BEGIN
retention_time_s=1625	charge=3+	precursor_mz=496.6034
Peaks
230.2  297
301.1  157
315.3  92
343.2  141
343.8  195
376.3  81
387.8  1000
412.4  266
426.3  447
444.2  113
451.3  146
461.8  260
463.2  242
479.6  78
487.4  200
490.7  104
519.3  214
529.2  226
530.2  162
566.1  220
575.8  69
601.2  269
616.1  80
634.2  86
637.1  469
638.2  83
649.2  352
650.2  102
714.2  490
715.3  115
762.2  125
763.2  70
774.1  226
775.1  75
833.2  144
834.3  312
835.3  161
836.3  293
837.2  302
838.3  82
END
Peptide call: [TMT6plex]-YHAIHADIYR - 99%
Modified residues: a TMT 6/10/11-plex tag on the N-terminus; Molecular formula: C66[13C]4H103N18[15N]O17; Precursor error: -0.0 ppm; Matched intensity: 53%; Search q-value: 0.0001; Protein match: Methionine--tRNA ligase, cytoplasmic (Mars1, Q68FL6); Residues: 338-347; Measured neutral mass: 1486.788 Da
Assigned peaks: b3++ (301.1) | y6++ (387.8) | b5++ (426.3) | y7++ (444.2) | y3 (451.3) | b6++ (461.8) | y8++ (479.6) | p-H2O+++ (490.7) | b7++ (519.3) | y4 (566.1) | b8++ (575.8) | b3 (601.2) | y5 (637.1) | y5 iso1 (638.2) | b4 (714.2) | b4 iso1 (715.3) | y6 (774.1) | y6 iso1 (775.1)

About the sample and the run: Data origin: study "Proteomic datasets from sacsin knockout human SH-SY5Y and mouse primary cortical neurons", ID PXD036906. Species sampled: Mus musculus. The enzyme used for digestion was trypsin. The peptide ions were fragmented by CID. Expect fragment mass errors of up to 0.5 m/z.